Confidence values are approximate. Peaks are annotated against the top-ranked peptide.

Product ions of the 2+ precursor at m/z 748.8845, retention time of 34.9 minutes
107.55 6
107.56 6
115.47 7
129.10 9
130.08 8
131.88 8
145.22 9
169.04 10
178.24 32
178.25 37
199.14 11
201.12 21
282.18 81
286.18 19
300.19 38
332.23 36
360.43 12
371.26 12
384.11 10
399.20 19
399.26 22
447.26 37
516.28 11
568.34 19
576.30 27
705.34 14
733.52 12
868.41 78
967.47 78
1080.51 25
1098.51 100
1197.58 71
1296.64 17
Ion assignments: 332.23 (y3 +GKK), 447.26 (y4 +D), 576.30 (y5 +E), 705.34 (y6 +E), 868.41 (y7 +Y), 967.47 (y8 +V), 1098.51 (y9 +M), 1197.58 (y10 +V), 201.12 (b2 +LS), 300.19 (b3 +V), 399.26 (b4 +V), 129.10 (y1-H2O), 1080.51 (y9-H2O), 282.18 (b3-H2O), 371.26 (a4), 199.14 (int. VV), 286.18 (int. SVV)
Likeliest peptide: LSVVMVYEEDGKK
Reliability: 99%
Other candidates: none
Modifications: none | Formula: C66H109N15O22S | Precursor error: -3.2 ppm | Matched intensity: 75% | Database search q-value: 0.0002

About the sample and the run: The specimen is from Prevotella intermedia ATCC 25611 = DSM 20706. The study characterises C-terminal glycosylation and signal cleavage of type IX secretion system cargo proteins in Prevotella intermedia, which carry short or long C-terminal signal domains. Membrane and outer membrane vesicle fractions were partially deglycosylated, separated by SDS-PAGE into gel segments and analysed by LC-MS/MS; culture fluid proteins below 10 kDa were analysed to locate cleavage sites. The proteins underwent trypsin digestion. MS/MS on Orbitrap Fusion Lumos, fragmentation by HCD.